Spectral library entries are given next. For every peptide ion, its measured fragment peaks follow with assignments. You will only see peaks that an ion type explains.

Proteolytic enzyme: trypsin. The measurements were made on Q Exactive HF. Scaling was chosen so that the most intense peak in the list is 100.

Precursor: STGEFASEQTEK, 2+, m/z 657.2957
120.081 <45%> Imm-F
129.102 <27%> y1-H2O
147.113 <26%> y1
159.077 <48%> int. TG
161.093 <45%> a2
171.077 <43%> b2-H2O
187.071 <41%> int. GE
189.087 <66%> b2
228.097 <68%> b3-H2O
258.145 <34%> y2-H2O
377.202 <32%> y3
505.260 <30%> y4
721.335 <66%> y6
792.364 <100%> y7
939.429 <33%> y8
1125.515 <37%> y10
Conf.: secure